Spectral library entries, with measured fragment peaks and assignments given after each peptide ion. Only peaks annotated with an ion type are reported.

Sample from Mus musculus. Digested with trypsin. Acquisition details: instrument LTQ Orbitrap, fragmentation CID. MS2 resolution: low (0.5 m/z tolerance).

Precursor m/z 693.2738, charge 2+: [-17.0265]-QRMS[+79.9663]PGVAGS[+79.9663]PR
272.20   0.04 <y2+>
468.22   0.03 <b4-H3PO4+>
566.41   0.03 <b4+>
567.29   0.03 <y5+>
635.39   0.10 <a5+>
644.33   1.00 <precursor-H3PO4++>
722.42   0.02 <y8-H3PO4+>
819.31   0.04 <b7+>
820.44   0.08 <y8+>
890.46   0.02 <b8+>
Match confidence: 0.99

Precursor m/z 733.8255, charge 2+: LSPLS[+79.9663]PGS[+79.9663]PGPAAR
568.28   0.14 <y6+>
569.45   0.03 <y6+ isotope>
584.98   0.24 <y12-H3PO4++ or y11++>
633.85   0.38 <y12++>
684.92   1.00 <precursor-H3PO4++>
791.32   0.02 <y9-H3PO4+>
889.31   0.16 <y9+>
890.31   0.06 <y9+ isotope>
958.29   0.02 <y10-H3PO4+>
1038.26   0.02 <y10-H2O+>
1056.18   0.08 <y10+>
1057.12   0.01 <y10+ isotope>
1221.46   0.01 <b12+>
Match confidence: 0.99

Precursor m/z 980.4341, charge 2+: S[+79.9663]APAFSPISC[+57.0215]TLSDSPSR
359.17   0.07 <y3+>
446.32   0.17 <y4+>
456.12   0.12 <b5-H3PO4+>
561.12   0.03 <y5+>
648.26   0.10 <y6+>
753.36   0.08 <b8-H3PO4+>
861.41   0.55 <y16++>
931.43   1.00 <precursor-H3PO4++>
1000.30   0.03 <b10-H3PO4+>
1022.47   0.04 <y9+>
1091.53   0.03 <y10-H2O+>
1109.58   0.23 <y10+>
1294.38   0.07 <b12-H2O+>
1312.57   0.02 <b12+>
1319.59   0.52 <y12+>
1320.43   0.03 <y12+ isotope>
1388.74   0.03 <y13-H2O+>
1406.50   0.36 <y13+>
1407.51   0.11 <y13+ isotope>
1496.67   0.08 <b14-H2O+>
1535.81   0.03 <y14-H2O+>
1553.55   0.06 <y14+>
1624.97   0.11 <y15+>
1703.90   0.04 <y16-H2O+>
Match confidence: 0.99

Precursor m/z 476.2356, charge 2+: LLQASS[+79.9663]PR
175.19   0.02 <y1+>
199.13   0.13 <a2+>
227.15   0.24 <b2+>
272.05   0.29 <y2+>
354.27   0.93 <y6-H2O++>
355.21   0.30 <b3+>
363.06   1.00 <y6++>
426.19   0.24 <b4+>
427.40   0.28 <precursor-H3PO4++>
439.09   0.23 <y3+>
440.15   0.04 <y3+ isotope>
467.44   0.36 <precursor-H2O++>
495.21   0.02 <b5-H2O+>
496.17   0.02 <b5-NH3+>
499.29   0.03 <y5-H3PO4+>
513.14   0.08 <b5+>
514.16   0.02 <b5+ isotope>
526.16   0.41 <y4+>
527.27   0.04 <y4+ isotope>
582.12   0.07 <b6-H3PO4+>
583.05   0.03 <b6-H3PO4+ isotope>
597.16   0.79 <y5+>
598.17   0.18 <y5+ isotope>
627.28   0.06 <y6-H3PO4+>
707.19   0.24 <y6-H2O+>
708.24   0.58 <y6-NH3+>
709.29   0.09 <y6-NH3+ isotope>
725.20   0.87 <y6+>
726.30   0.17 <y6+ isotope>
838.40   0.04 <y7+>
Match confidence: 0.99